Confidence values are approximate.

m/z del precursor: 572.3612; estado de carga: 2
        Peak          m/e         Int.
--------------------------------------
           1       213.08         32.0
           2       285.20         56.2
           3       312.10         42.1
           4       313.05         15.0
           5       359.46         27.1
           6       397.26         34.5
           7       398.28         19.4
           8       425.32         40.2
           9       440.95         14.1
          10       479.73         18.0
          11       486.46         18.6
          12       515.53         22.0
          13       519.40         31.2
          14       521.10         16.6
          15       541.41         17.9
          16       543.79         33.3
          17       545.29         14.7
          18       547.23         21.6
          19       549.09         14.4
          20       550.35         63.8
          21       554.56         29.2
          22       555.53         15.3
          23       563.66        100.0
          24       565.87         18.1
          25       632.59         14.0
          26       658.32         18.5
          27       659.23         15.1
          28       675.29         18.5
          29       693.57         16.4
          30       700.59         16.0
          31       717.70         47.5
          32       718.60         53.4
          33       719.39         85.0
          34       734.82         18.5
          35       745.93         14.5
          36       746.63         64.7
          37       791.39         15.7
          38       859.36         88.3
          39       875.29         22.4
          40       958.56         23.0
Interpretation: NAVLSKLTAVK, secure, 99%
PTMs: none
Share of listed intensity explained: 28%
Bond coverage: 4 of 10
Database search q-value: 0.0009
From protein: Iron chelatin ABC transporter, substrate binding protein (fecB, F9UNL3)
Position in protein: 272-282
Organism: Lactiplantibacillus plantarum
Measured neutral mass: 1142.708 Da
Residues the ladder does not order: S5-K11
Matched peaks:
b3 285.20
y10++ 515.53
p-H2O++ 563.66
y7 746.63
y8 859.36
y9 958.56

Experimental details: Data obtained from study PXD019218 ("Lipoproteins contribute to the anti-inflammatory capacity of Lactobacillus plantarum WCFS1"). Taxonomy: Lactiplantibacillus plantarum WCFS1. Culture supernatant proteins TCA-precipitated, SDS-PAGE, five gel slices per sample, in-gel trypsin digestion, C18 cleanup, nanoLC (EASY-nLC) on LTQ Orbitrap XL, label-free quantitation. The sample: strain: WCFS1; material: culture supernatant proteins; medium: chemically defined medium; extract: TCA precipitation, SDS-PAGE gel slices; genotype: lgt deletion mutant; fraction: gel slice 5. For digestion, trypsin was used. The fragments were produced by CID. Expect fragment mass errors of up to 0.5 m/z.